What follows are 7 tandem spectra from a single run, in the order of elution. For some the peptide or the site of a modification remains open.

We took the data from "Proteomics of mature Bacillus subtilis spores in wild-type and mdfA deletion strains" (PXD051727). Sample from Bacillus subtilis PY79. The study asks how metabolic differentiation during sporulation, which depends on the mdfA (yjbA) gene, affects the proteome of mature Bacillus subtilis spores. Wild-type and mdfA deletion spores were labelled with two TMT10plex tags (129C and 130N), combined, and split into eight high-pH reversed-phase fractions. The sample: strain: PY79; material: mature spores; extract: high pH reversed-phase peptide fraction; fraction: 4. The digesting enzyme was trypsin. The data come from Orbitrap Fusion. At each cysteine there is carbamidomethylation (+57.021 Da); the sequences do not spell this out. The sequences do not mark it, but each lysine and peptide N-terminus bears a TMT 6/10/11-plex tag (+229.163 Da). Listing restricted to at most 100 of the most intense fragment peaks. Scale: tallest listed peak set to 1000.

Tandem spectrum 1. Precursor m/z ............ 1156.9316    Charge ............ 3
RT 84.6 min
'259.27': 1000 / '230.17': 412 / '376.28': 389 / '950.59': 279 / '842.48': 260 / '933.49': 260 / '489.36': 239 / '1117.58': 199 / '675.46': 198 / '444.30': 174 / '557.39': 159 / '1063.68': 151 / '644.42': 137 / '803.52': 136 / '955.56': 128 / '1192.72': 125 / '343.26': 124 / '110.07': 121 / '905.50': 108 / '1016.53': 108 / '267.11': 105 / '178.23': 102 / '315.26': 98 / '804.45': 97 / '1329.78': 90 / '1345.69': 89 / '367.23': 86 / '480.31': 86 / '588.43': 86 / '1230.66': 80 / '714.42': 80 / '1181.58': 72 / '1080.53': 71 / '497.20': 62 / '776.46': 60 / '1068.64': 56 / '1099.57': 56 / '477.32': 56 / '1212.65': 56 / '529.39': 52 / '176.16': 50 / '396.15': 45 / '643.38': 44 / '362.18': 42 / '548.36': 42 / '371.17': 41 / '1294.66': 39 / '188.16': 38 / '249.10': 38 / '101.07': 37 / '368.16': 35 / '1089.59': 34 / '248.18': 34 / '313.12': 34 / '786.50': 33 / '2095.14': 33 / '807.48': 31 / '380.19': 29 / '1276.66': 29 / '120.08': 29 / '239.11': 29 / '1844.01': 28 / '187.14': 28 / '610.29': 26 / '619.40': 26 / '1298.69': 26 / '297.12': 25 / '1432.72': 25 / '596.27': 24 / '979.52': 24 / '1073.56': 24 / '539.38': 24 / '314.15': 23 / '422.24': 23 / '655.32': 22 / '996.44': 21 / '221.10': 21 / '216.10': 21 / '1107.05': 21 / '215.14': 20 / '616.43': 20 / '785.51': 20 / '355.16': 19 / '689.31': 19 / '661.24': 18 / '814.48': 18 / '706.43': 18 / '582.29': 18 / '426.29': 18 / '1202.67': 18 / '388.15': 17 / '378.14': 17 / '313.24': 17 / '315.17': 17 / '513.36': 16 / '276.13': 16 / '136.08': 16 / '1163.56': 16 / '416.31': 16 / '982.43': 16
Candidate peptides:
1. LTLSCEM(+15.99)TIN(+0.98)SQGQVTEHEIFQSVIK selected as M+1 - toss-up
2. LTLSCEM(+15.99)TINSQ(+0.98)GQVTEHEIFQSVIK selected as M+1 - long shot
Taxon: Bacillus subtilis
Annotation, assuming the first: 230.17 (intact tag), 376.28 (y_1), 950.59 (y_6), 933.49 (b_6), 489.36 (y_2), 1117.58 (b_8-CH4SO), 675.46 (y_4), 444.30 (b_2), 557.39 (b_3), 1063.68 (y_7), 644.42 (b_4), 803.52 (y_5), 1192.72 (y_8), 343.26 (b_1), 110.07 (immonium H), 905.50 (a_6), 1016.53 (b_7-CH4SO), 267.11 (int. EH), 315.26 (a_1), 804.45 (b_5), 1329.78 (y_9), 1345.69 (b_10-CH4SO), 588.43 (y_3), 1230.66 (b_9-CH4SO), 1181.58 (b_8), 1080.53 (b_7), 497.20 (int. TEHE), 776.46 (a_5), 529.39 (a_3), 396.15 (int. EHE), 362.18 (int. HEI-H2O), 1294.66 (b_9), 249.10 (int. EH-H2O), 101.07 (immonium Q), 368.16 (int. TEH), 786.50 (y_5-NH3), 380.19 (int. HEI), 1276.66 (b_9-H2O), 120.08 (immonium F), 239.11 (int. EH-CO), 1844.01 (y_14), 187.14 (int. TL-CO), 1432.72 (b_11-CH4SO), 539.38 (b_3-H2O), 314.15 (int. QGQ), 216.10 (int. SQ), 215.14 (int. TL), 616.43 (a_4), 785.51 (y_5-H2O), 426.29 (b_2-H2O), 388.15 (int. N(+0.98)SQG), 378.14 (int. EHE-H2O), 315.17 (int. QSV), 276.13 (int. FQ), 1163.56 (b_8-H2O), 416.31 (a_2)

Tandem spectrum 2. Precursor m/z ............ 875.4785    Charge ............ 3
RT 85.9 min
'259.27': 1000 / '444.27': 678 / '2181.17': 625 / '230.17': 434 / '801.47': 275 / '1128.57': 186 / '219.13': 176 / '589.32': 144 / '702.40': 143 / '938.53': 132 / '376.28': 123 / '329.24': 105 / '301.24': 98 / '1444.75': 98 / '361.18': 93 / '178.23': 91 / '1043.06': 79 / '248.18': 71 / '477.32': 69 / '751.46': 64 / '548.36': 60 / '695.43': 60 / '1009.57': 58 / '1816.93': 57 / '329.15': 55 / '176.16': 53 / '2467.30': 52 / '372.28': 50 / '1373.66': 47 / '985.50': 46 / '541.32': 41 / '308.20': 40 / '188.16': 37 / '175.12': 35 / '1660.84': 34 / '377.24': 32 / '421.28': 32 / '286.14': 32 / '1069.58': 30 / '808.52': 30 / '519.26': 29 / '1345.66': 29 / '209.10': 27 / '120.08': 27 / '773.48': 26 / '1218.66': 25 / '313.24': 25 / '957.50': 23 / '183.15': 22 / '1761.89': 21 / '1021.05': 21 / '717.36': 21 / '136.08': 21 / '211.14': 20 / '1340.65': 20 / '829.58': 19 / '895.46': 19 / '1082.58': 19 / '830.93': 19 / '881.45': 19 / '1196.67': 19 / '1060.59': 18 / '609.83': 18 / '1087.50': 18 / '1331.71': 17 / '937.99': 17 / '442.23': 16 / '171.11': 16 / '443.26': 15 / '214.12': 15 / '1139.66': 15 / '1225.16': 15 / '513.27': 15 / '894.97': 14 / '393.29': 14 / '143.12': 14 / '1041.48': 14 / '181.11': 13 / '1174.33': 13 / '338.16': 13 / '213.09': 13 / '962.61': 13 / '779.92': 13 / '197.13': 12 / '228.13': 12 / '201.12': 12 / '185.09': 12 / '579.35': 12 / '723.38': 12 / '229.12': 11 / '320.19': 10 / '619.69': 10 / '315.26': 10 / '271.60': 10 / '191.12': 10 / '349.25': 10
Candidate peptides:
1. VDPPILTGSAPEGTTELFATK plus a sodium ion in place of a proton (+21.982 Da), site not determined - very likely
Taxon: Bacillus subtilis
Annotation: 444.27 (b_2), 2181.17 (y_19), 230.17 (intact tag), 376.28 (y_1), 329.24 (b_1), 301.24 (a_1), 1444.75 (y_11), 477.32 (y_2), 751.46 (b_5), 548.36 (y_3), 695.43 (y_4), 1816.93 (b_16), 541.32 (b_3), 308.20 (int. PPI), 421.28 (int. PPIL), 808.52 (y_5), 120.08 (immonium F), 1218.66 (y_9), 1082.58 (y_19-NH3^2+), 1060.59 (y_7), 609.83 (y_9^2+), 579.35 (int. PPILTG)

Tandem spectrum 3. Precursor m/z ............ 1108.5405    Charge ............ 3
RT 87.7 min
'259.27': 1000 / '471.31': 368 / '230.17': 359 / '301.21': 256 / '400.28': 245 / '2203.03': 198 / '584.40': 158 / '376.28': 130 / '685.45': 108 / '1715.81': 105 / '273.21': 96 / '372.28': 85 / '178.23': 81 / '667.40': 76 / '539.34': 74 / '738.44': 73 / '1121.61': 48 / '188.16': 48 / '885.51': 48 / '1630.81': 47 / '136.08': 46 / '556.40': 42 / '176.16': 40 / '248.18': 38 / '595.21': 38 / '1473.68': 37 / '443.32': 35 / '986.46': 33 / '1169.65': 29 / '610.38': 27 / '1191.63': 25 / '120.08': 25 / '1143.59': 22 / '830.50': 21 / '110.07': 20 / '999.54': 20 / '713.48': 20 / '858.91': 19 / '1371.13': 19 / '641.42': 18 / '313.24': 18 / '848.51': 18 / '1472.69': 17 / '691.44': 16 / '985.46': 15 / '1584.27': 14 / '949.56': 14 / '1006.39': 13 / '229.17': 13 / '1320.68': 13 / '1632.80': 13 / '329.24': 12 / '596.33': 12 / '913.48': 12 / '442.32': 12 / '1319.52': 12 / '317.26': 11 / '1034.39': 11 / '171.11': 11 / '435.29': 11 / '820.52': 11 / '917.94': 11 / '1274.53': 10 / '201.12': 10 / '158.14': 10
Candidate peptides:
1. AVAITYTGDGGASQGDFYEGINFAGAYK and a sodium ion in place of a proton (+21.982 Da), position not fixed by the fragments - very likely
Taxon: Bacillus subtilis
Annotation: 471.31 (b_3), 230.17 (intact tag), 301.21 (b_1), 400.28 (b_2), 2203.03 (y_19), 584.40 (b_4), 376.28 (y_1), 685.45 (b_5), 273.21 (a_1), 372.28 (a_2), 667.40 (y_4), 539.34 (y_2), 738.44 (y_5), 1121.61 (b_9), 885.51 (y_6), 1630.81 (y_12), 136.08 (immonium Y), 556.40 (a_4), 443.32 (a_3), 1169.65 (y_9), 610.38 (y_3), 120.08 (immonium F), 830.50 (b_6-H2O), 999.54 (y_7), 848.51 (b_6), 949.56 (b_7), 1320.68 (y_10), 171.11 (int. VA), 820.52 (a_6)

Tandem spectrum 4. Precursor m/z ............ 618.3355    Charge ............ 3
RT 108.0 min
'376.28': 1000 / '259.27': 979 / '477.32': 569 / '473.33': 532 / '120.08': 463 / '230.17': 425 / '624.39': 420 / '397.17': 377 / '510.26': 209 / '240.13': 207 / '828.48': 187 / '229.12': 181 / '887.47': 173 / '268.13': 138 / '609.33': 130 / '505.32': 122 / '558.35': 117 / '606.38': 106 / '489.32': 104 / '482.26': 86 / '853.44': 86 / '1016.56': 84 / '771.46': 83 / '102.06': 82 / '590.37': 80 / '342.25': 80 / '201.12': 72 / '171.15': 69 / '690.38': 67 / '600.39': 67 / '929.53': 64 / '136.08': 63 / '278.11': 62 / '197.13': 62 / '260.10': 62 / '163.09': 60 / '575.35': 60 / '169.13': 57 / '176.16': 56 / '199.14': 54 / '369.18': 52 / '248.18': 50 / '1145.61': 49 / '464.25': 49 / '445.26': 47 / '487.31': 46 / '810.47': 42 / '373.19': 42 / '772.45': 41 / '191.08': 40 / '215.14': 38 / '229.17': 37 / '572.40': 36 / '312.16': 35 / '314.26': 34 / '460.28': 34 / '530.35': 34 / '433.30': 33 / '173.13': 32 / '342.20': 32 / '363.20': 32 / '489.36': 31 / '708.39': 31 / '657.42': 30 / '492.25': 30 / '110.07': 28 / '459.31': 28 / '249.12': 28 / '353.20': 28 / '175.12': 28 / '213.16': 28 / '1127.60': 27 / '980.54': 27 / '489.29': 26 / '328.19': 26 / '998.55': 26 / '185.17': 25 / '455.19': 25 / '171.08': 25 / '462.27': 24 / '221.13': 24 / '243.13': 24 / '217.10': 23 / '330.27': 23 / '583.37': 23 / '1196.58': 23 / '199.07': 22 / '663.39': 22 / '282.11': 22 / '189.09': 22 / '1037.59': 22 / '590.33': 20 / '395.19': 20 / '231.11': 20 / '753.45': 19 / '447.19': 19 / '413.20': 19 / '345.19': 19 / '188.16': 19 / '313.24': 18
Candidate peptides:
1. TNLVN(+0.98)N(+0.98)IYDLVSTR - very likely
Theoretical neutral mass: 1851.9781 Da; Bonds covered: 10 of 13; Taxon: Bacillus subtilis; Residues the ladder does not order: T1-N2, S12-T13
Annotation: 230.17 (intact tag), 887.47 (b_6), 558.35 (b_3), 853.44 (y_7), 690.38 (y_6), 136.08 (immonium Y), 575.35 (y_5), 1145.61 (b_8-H2O), 445.26 (b_2), 530.35 (a_3), 363.20 (y_3), 657.42 (b_4), 175.12 (y_1), 462.27 (y_4), 1196.58 (y_10)

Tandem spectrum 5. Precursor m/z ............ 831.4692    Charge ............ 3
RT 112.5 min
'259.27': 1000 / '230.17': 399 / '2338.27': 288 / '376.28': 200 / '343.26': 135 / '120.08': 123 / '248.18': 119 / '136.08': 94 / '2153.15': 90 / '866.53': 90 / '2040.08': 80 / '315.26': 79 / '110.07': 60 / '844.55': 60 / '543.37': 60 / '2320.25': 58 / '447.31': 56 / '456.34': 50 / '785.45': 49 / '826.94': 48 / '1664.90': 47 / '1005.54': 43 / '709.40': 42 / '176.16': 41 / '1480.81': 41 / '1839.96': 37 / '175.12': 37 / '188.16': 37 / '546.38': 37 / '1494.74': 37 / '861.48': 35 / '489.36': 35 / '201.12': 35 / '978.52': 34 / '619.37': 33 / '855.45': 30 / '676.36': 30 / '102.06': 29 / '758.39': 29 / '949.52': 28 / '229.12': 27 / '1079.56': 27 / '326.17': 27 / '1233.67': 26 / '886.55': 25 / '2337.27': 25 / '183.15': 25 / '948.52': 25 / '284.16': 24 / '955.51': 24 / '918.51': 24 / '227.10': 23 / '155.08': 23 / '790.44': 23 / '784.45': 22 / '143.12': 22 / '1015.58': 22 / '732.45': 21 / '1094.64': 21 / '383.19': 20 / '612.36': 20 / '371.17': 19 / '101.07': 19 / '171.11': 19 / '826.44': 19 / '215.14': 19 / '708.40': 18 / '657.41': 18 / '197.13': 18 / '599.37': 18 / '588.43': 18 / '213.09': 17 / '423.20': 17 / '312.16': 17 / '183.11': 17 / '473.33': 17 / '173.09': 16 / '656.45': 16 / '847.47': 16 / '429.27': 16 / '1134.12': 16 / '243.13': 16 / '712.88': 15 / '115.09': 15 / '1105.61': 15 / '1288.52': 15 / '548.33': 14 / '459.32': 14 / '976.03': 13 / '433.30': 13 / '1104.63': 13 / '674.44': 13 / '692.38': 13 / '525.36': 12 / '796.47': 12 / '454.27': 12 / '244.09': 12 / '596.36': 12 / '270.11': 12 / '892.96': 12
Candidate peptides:
1. LIEWFEEM(+15.99)KEHGIK - long shot
2. AQLNQYMQLIENDIVLK selected as M+1 - long shot
3. AQLN(+0.98)QYMQLIENDIVLK - long shot
Annotation, assuming the first: 230.17 (intact tag), 376.28 (y_1), 343.26 (b_1), 120.08 (immonium F), 315.26 (a_1), 110.07 (immonium H), 456.34 (b_2), 546.38 (y_3), 489.36 (y_2), 102.06 (immonium E)

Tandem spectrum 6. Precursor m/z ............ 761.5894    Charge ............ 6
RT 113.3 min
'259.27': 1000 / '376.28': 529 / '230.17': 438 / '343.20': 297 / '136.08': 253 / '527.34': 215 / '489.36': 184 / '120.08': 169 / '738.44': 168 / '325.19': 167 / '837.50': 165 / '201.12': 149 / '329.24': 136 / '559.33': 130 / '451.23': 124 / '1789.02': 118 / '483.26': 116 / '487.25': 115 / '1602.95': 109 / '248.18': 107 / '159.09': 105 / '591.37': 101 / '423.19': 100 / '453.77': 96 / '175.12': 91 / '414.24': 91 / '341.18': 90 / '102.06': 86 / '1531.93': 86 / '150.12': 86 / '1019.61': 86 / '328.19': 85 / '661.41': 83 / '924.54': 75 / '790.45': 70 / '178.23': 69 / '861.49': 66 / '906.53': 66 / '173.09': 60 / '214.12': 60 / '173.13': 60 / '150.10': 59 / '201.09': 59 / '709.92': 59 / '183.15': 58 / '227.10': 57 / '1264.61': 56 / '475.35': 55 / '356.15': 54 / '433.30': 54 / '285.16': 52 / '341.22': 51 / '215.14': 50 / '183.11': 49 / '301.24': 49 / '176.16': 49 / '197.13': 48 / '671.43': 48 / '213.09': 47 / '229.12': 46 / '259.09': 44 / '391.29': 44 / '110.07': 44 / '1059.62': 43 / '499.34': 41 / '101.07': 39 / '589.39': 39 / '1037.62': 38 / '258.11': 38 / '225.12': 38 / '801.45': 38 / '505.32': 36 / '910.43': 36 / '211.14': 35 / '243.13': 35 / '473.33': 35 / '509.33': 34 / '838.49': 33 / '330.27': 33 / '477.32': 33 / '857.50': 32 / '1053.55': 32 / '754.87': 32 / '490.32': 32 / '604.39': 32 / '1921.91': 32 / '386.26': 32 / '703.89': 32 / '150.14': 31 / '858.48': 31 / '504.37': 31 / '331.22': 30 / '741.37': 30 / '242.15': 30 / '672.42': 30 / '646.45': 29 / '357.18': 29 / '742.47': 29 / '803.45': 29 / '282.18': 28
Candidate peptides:
1. VPTPNVSLVDLVAELNQEVTAEEVNAALKEAAEGDLK selected as M+1 - toss-up
2. VPTPNVSLVDLVAELNQEVTAEEVN(+0.98)AALKEAAEGDLK - long shot
3. VPTPNVSLVDLVAELN(+0.98)QEVTAEEVNAALKEAAEGDLK - long shot
Taxon: Bacillus subtilis
Annotation, assuming the first: 376.28 (y_1), 230.17 (intact tag), 527.34 (b_3), 489.36 (y_2), 738.44 (b_5), 837.50 (b_6), 329.24 (b_1), 1602.95 (y_11), 414.24 (int. NVSL), 102.06 (immonium E), 1531.93 (y_10), 1019.61 (b_8-H2O), 328.19 (int. LVD), 661.41 (y_4), 924.54 (b_7), 790.45 (y_5), 861.49 (y_6), 906.53 (b_7-H2O), 709.92 (y_9^2+), 285.16 (int. VNA), 301.24 (a_1), 671.43 (int. ALKE), 499.34 (a_3), 101.07 (immonium Q), 1037.62 (b_8), 258.11 (int. AEG), 509.33 (b_3-H2O), 604.39 (y_3), 357.18 (int. ELN)

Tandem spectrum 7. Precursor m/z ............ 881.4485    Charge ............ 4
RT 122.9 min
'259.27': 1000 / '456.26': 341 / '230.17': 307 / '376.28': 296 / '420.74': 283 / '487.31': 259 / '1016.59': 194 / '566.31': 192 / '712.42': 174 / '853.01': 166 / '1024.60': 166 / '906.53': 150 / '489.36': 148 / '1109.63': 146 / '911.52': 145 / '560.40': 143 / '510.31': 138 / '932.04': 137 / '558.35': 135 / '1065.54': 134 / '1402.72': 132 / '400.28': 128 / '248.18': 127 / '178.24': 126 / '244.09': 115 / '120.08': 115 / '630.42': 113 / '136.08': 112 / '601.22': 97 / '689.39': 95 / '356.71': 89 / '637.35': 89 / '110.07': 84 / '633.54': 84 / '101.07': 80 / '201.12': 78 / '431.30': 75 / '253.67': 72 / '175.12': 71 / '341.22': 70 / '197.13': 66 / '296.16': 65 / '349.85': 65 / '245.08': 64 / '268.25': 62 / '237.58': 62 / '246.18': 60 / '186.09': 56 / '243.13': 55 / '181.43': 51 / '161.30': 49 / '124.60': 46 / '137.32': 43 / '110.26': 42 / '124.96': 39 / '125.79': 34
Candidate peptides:
1. AVSPQQAIVIADQN(+0.98)N(+0.98)ASIQYDQTAQAPFFR - long shot
2. AVSPQQAIVIADQN(+0.98)NASIQYDQTAQAPFFR selected as M+1 - long shot
3. AVSPQQAIVIADQ(+0.98)N(+0.98)NASIQYDQTAQAPFFR - long shot
4. AVSPQQAIVIADQ(+0.98)NN(+0.98)ASIQYDQTAQAPFFR - long shot
Annotation, assuming the first: 230.17 (intact tag), 487.31 (b_3), 566.31 (y_4), 712.42 (b_5), 1024.60 (b_8), 911.52 (b_7), 1065.54 (y_9), 400.28 (b_2), 120.08 (immonium F), 136.08 (immonium Y), 637.35 (y_5), 101.07 (immonium Q), 175.12 (y_1)